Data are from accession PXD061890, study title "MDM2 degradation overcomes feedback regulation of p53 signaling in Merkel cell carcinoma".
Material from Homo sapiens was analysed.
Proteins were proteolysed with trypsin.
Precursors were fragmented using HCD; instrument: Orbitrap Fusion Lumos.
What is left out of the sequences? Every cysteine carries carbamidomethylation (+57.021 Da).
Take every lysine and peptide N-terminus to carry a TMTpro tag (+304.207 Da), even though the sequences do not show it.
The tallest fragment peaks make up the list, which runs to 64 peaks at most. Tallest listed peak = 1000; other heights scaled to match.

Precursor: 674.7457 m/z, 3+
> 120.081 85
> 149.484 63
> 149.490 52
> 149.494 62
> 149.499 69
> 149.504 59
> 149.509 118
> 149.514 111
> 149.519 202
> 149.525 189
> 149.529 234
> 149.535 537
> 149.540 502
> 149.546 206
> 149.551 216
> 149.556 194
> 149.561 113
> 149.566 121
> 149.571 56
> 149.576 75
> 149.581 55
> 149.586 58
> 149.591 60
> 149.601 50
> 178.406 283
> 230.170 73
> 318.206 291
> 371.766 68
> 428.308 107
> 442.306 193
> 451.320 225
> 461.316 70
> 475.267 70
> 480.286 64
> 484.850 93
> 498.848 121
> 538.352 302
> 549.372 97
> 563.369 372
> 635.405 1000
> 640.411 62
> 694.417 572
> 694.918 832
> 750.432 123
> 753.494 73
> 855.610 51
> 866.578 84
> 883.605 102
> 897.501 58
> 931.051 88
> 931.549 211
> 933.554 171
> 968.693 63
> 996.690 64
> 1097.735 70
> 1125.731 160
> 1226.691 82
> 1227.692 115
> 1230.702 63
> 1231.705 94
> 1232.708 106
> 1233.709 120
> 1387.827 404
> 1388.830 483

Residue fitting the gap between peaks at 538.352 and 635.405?
The step is 97.053; proline (P) has residue mass 97.053 and matches it.

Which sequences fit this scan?
RPVLLIEFDPSK (prob. 99%)

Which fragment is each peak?
m/z 120.081: F immonium
m/z 318.206: y3++
m/z 442.306: b5++
m/z 451.320: y1
m/z 461.316: b1
m/z 498.848: b6++
m/z 538.352: y2
m/z 563.369: b7++
m/z 635.405: y3
m/z 640.411: b3-NH3
m/z 694.417: b9++
m/z 694.918: b9++ M+1
m/z 750.432: y4
m/z 753.494: b4-NH3
m/z 855.610: a5
m/z 866.578: b5-NH3
m/z 883.605: b5
m/z 897.501: y5
m/z 968.693: a6
m/z 996.690: b6
m/z 1097.735: a7
m/z 1125.731: b7
m/z 1387.827: b9
m/z 1388.830: b9 M+1

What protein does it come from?
DNA repair endonuclease XPF (ERCC4, Q92889), residues 754 to 765.

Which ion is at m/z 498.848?
m/z 498.848 = b6++; the first 6 residues (RPVLLI), charge 2+.